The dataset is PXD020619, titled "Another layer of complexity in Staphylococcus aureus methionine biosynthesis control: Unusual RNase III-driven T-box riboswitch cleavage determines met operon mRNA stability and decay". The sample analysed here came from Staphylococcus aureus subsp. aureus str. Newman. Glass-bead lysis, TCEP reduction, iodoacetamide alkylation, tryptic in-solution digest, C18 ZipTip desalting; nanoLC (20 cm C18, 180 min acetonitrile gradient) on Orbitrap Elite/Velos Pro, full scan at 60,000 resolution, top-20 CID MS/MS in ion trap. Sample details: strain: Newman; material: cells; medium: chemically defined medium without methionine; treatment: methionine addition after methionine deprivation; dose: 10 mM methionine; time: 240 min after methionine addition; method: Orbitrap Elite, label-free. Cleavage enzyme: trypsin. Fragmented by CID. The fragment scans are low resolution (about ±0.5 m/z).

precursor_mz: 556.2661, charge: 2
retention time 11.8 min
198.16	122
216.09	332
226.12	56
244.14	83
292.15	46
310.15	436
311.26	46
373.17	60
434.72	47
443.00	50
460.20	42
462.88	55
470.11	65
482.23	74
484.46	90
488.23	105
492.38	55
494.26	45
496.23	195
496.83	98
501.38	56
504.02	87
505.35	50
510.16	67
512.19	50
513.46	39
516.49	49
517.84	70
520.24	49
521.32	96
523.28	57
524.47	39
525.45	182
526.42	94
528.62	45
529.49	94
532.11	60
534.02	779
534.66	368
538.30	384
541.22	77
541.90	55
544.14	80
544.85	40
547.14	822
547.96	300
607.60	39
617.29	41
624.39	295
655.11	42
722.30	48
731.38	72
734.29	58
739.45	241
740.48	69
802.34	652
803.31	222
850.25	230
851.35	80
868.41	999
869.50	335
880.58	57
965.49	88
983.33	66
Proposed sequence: (+57.02)-SVEDKGEYK - fair
Precursor neutral mass: 1110.518 Da
Peak assignments:
  310.15 y2 +YK
  496.23 y4 +GE
  624.39 y5 +K
  739.45 y6 +D
  868.41 y7 +E
  434.72 y7²⁺
  484.46 y8²⁺ +V
  244.14 b2 +(+57.02)-SV
  373.17 b3 +E
  488.23 b4 +D
  802.34 b7 +KGE
  965.49 b8 +Y
  292.15 y2-H2O
  722.30 y6-NH3
  226.12 b2-H2O
  216.09 a2
  460.20 a4
  547.14 p-H2O²⁺
  740.48 y6+i
  803.31 b7+i
  869.50 y7+i